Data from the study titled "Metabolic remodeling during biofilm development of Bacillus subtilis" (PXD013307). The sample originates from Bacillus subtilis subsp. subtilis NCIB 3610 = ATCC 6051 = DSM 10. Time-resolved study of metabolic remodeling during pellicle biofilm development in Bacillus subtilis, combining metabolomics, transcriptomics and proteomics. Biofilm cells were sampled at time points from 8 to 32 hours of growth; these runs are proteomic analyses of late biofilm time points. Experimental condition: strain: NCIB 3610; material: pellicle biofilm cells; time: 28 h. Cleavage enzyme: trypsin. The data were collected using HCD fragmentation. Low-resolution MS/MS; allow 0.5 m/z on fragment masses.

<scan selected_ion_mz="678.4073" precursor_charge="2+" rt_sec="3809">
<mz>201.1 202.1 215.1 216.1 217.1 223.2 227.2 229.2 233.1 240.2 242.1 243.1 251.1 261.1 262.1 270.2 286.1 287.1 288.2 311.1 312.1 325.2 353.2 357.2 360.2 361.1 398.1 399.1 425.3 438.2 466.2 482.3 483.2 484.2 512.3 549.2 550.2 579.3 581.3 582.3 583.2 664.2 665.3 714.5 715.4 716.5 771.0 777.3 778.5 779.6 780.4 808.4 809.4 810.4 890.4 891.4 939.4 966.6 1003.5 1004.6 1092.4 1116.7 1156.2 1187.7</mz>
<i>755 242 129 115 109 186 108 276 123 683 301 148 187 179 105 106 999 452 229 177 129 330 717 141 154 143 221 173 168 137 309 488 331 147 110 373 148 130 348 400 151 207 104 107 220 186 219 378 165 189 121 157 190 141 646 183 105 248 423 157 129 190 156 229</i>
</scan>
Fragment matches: 240.2 = b3, 270.2 = y2-H2O, 288.2 = y2, 353.2 = b4, 438.2 = a5, 466.2 = b5, 549.2 = y5, 550.2 = y5 M+1, 579.3 = b6, 664.2 = y6, 665.3 = y6 M+1, 777.3 = y7, 778.5 = y7 M+1, 890.4 = y8, 891.4 = y8 M+1, 1003.5 = y9, 1004.6 = y9 M+1, 1116.7 = y10, 1187.7 = y11
Leading candidate: PAALIILDGFGLR (99%)
Formula: C64H106N16O16
Calculated mass: 1354.7973 Da
Cleavages seen: 8 of 12
Protein match: 2,3-bisphosphoglycerate-independent phosphoglycerate mutase (gpmI, P39773)
Protein positions: 5-17
Taxon: Bacillus subtilis
Order not fixed by the main ion series: P1-A2, G9-G11, L12-R13